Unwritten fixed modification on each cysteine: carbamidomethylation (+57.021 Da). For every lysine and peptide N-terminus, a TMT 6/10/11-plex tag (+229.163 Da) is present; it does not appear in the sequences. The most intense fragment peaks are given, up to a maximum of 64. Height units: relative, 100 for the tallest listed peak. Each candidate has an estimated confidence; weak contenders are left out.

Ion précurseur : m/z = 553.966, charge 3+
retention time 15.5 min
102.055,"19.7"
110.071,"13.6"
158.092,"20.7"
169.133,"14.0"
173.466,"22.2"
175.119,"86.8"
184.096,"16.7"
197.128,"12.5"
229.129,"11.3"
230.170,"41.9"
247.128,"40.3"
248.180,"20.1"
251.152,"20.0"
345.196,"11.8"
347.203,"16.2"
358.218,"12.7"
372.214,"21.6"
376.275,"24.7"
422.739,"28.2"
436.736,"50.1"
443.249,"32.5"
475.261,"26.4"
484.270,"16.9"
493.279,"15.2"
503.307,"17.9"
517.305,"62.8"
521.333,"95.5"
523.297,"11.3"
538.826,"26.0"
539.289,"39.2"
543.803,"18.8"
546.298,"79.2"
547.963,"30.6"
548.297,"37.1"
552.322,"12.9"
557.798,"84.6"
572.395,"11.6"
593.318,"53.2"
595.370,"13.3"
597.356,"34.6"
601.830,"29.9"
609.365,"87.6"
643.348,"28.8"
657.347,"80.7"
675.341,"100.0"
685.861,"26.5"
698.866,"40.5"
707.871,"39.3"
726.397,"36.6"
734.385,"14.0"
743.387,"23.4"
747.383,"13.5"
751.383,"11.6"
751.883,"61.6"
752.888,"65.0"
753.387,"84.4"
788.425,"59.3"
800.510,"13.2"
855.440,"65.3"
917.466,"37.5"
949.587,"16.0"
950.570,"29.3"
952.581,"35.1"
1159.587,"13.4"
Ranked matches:
* DRLEEIEAQTAR (confident, 99%)
Chemical formula: C66[13C]4H119N20[15N]O25; Calculated mass: 1658.8791 Da; Intensity explained: 53%; Backbone bonds with an ion: 10 of 11; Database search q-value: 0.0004; Protein match: Translocation protein (Sec66)-like protein (CTHT_0009430, G0S0B5); Species: Chaetomium thermophilum
Fragment ions:
675.341: y6
175.119: y1
557.798: b7^2+
657.347: b9^2+
546.298: y5
855.440: b5-17
788.425: y7
593.318: b8^2+
436.736: b5^2+
230.170: whole tag
698.866: b10-18^2+
707.871: b10^2+
917.466: y8
548.297: p-18^3+ isotope
726.397: b4-17
597.356: b3-17
547.963: p-18^3+
475.261: y4
743.387: b11^2+
372.214: b4^2+
158.092: y1-17
251.152: b2^2+
102.055: imm(E)
484.270: b2-17
347.203: y3
493.279: b6^2+
734.385: b11-18^2+
1159.587: y10
345.196: b1
229.129: y2-17

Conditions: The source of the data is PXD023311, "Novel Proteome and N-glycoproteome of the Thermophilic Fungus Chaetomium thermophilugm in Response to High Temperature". Organism of origin: Thermochaetoides thermophila. Sample conditions: strain: CGMCC 3.17990; material: mycelium; medium: CCM medium; time: 3 days growth; temperature: 30, 50 and 55 °C mixed in one TMT set; fraction: 2. The proteins had been digested by trypsin. Instrument = Q Exactive Plus; fragmentation = HCD.